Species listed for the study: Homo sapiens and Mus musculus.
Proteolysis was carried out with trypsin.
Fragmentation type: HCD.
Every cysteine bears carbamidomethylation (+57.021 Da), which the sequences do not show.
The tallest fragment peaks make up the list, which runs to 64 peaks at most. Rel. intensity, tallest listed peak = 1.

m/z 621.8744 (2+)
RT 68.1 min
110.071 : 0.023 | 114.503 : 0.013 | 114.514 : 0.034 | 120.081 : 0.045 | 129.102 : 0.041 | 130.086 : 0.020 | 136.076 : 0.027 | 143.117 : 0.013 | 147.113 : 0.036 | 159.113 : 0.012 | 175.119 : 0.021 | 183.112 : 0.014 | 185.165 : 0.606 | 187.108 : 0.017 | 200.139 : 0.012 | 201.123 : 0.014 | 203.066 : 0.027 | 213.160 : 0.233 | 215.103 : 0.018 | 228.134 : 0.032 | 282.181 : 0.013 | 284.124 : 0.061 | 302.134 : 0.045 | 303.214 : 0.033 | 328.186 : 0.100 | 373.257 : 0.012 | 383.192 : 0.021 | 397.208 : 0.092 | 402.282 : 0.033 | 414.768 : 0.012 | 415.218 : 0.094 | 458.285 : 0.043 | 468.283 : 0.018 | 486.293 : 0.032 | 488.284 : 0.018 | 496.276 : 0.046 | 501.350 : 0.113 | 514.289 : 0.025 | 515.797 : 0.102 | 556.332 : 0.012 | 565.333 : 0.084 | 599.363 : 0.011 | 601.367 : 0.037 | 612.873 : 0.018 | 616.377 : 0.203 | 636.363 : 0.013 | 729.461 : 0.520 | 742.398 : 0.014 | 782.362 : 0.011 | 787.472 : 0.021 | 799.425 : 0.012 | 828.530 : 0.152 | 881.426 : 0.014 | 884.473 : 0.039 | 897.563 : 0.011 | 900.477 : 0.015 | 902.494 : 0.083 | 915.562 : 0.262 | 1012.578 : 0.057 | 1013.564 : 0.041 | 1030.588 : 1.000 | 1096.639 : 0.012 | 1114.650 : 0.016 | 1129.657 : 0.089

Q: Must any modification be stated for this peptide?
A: No.

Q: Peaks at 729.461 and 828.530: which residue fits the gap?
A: Observed 99.069, residue mass 99.068, matched to valine (V).

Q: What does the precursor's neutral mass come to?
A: Subtract 1.00728 from the m/z and multiply the result by 2: 1241.734 Da.

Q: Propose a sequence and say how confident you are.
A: {"LVDSVLDVVRK": 0.99}

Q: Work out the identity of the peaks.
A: 129.102 = y1-H2O, 130.086 = y1-NH3, 147.113 = y1, 159.113 = internal-SV-CO, 185.165 = a2, 187.108 = internal-SV, 203.066 = internal-DS, 213.160 = b2, 215.103 = internal-VD, 284.124 = internal-VDS-H2O, 302.134 = internal-VDS, 303.214 = y2, 328.186 = b3, 397.208 = b4-H2O, 402.282 = y3, 414.768 = y7 2+, 415.218 = b4, 458.285 = y8 2+, 486.293 = a5, 496.276 = b5-H2O, 501.350 = y4, 514.289 = b5, 515.797 = y9 2+, 556.332 = y10-H2O 2+, 565.333 = y10 2+, 612.873 = precursor-H2O 2+, 616.377 = y5, 729.461 = y6, 742.398 = b7, 828.530 = y7, 915.562 = y8, 1012.578 = y9-H2O, 1013.564 = y9-NH3, 1030.588 = y9, 1096.639 = b10, 1129.657 = y10